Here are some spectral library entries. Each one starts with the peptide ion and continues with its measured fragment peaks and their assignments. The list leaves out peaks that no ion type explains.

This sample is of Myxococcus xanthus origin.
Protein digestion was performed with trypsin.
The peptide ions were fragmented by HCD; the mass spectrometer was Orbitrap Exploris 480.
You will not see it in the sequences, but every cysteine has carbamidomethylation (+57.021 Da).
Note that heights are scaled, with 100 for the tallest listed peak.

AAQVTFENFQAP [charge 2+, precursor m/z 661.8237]
1207.567;17 <b11>,1136.529;14 <b10>,1008.465;40 <b9>,861.406;34 <b8>,844.396;16 <b8-NH3>,747.375;24 <b7>,600.312;28 <b6-H2O>,538.226;13 <FENF internal>,471.255;28 <b5>,461.215;13 <NFQA internal>
391.161;20 <FEN internal>,390.176;14 <NFQ internal>,370.205;35 <b4>,347.168;21 <FQA internal>,271.140;100 <b3>
Conf.: secure, 99%

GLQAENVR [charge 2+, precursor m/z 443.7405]
716.368;70 <y6>,699.343;28 <y6-NH3>,698.359;8 <y6-H2O>,588.310;100 <y5>,571.287;1 <y5-NH3>,570.295;1 <y5-H2O>,517.273;31 <y4>,500.247;4 <y4-NH3>,499.262;4 <y4-H2O>,434.736;5 <parent-H2O++>
415.231;1 <y7++>,414.199;1 <AENV internal>,388.231;19 <y3>,371.204;5 <y3-NH3>,370.210;2 <b4>,358.689;5 <y6++>,349.683;59 <y6-H2O++>,315.131;2 <AEN internal>,299.171;10 <b3>,294.659;1 <y5++>
274.188;9 <y2>,271.177;2 <a3>,257.162;1 <y2-NH3>
Conf.: secure, 99%